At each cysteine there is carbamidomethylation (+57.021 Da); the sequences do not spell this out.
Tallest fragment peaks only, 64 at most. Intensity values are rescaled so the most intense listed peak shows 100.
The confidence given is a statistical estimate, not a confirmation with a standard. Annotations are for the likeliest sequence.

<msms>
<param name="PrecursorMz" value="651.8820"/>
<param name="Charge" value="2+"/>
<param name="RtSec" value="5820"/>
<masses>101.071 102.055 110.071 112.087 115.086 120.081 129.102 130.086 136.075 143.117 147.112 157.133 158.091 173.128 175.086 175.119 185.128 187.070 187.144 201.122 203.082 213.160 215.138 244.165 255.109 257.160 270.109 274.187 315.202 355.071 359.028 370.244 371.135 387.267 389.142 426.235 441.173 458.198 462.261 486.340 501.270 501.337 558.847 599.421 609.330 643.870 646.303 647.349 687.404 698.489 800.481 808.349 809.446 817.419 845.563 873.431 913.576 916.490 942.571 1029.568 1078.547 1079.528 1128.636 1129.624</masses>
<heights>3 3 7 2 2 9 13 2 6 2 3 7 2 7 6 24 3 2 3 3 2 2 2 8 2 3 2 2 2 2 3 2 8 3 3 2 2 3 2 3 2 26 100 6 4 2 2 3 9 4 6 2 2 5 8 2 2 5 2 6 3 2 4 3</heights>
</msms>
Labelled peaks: y(1) = 175.119, y(2) = 274.187, y(3) = 387.267, y(4) = 486.340, y(5) = 599.421, y(6) = 698.489, y(7) = 845.563, y(8)²⁺ = 501.337, y(9)²⁺ = 558.847, b(2) = 187.070, b(4) = 458.198, b(7) = 817.419, b(8) = 916.490, b(9) = 1029.568, b(10) = 1128.636, y(1)-NH3 = 158.091, y(2)-NH3 = 257.160, y(3)-NH3 = 370.244, b(4)-NH3 = 441.173, int. VL = 213.160, imm R-NH3 = 112.087, imm F = 120.081
Possible peptides:
1) ADDRFVLVLVR	99%
Molecular formula: C59H99N17O16
Calculated monoisotopic mass: 1301.7456 Da
Error: +3.0 ppm
Backbone bonds with an ion: 9 of 10
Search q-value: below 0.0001
Protein: Proline--tRNA ligase (proS, A0ABN3Z888)
Observed mass: 1301.749 Da
Probably co-isolated: M[Oxidation]FIHTVQPGDSLFSISR (3+), giving y(5) = 609.330, b(5) = 646.303, y(7) = 809.446, b(7) = 873.431, y(10) = 1078.547

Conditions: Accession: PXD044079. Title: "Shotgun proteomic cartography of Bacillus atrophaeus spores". The sample is from Bacillus atrophaeus ATCC 9372. Experimental condition: strain: ATCC 9372; material: spores; extract: SDS-PAGE single band, trypsin digest. The peptides result from digestion with trypsin. Spectra from Q Exactive HF.